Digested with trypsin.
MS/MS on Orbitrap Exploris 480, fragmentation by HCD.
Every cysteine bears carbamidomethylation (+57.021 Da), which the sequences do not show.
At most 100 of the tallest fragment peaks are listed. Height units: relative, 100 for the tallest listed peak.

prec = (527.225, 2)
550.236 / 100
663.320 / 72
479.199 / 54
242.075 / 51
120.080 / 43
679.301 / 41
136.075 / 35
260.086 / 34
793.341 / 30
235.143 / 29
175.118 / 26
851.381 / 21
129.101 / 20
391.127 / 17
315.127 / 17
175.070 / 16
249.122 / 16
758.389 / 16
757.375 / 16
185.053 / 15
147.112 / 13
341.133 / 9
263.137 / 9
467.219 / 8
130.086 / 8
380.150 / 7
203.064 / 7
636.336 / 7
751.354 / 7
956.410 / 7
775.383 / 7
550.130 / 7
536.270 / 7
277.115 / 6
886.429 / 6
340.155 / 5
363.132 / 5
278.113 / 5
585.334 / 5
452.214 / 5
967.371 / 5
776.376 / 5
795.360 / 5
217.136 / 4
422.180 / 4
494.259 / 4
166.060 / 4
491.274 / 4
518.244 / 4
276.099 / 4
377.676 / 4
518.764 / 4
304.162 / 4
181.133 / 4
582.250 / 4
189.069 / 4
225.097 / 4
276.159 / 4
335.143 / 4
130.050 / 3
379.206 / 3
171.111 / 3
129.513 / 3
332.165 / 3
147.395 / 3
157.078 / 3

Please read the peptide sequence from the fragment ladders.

Precursor record: m/z 527.225 | charge 2+ | neutral mass 1052.435 Da.

From the C-terminus, the y series, with water plus one proton (19.018) as its origin:
y1 175.118: +156.100 = R
y3 422.180: +247.062 = possibly C(+57.02) + S
y4 479.199: +57.019 = G
y5 550.236: +71.037 = A
y6 663.320: +113.084 = L/I
y8 851.381: +188.061 = possibly G + M, or S + T
From the last y ion up to MH+: 202.06 = possibly A + M, or D + S

b ions in order from the N-terminus, measured from a proton (1.007):
b2 203.064: +202.057 = possibly D + S
b3 260.086: +57.022 = G
b4 391.127: +131.041 = M

Combined: [202.057 Da]GMLAG[247.062 Da]R. These steps give only the mass of each gap. Mass does not tell L from I, so L stands for either.

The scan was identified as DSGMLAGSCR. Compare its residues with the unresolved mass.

Gap 202.057 -> DS (202.059)
Gap 247.062 -> SC[+57.0215] (247.063)
Total: 1052.438 Da calculated, 1052.435 Da from the precursor.

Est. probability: 0.99
Annotation:
m/z 175.118: y1
m/z 422.180: y3
m/z 479.199: y4
m/z 550.236: y5
m/z 663.320: y6
m/z 332.165: y6 2+
m/z 851.381: y8
m/z 203.064: b2
m/z 260.086: b3
m/z 391.127: b4
m/z 185.053: b2-H2O
m/z 242.075: b3-H2O
m/z 175.070: a2
m/z 363.132: a4
m/z 189.069: int GM
m/z 276.099: int SGM